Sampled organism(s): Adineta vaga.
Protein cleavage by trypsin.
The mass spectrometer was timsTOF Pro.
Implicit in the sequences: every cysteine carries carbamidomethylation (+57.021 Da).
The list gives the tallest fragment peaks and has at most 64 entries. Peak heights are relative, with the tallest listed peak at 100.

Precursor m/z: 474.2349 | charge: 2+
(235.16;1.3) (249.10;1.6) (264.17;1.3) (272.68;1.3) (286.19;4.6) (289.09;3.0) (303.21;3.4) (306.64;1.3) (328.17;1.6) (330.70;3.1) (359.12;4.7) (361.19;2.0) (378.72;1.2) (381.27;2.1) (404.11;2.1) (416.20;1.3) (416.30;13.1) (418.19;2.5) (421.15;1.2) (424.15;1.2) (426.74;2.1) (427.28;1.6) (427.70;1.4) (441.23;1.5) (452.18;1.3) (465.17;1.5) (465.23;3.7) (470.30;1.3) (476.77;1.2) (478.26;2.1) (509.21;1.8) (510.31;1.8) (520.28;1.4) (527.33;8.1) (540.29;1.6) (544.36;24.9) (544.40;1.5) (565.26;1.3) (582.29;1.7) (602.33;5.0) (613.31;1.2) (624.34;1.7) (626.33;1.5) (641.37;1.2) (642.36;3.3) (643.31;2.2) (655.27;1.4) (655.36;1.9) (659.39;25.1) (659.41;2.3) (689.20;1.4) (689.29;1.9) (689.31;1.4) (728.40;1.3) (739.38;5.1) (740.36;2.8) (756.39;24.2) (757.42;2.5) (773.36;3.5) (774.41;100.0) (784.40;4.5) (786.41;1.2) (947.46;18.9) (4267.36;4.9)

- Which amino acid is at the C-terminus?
  The residue is arginine (R).

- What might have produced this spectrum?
  1) (+42.01)-MDDQLKR, 99%

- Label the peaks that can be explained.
  y6: 774.41
y5: 659.39
y4: 544.36
precursor: 947.46
y3: 416.30
y4-17: 527.33
internal DDQ: 359.12
y2-17: 286.19
precursor-18^2: 465.23
b6: 773.36
y2: 303.21
y5-17: 642.36
b2: 289.09
b3: 404.11
y4-17^2: 264.17
y4^2: 272.68
y5-18: 641.37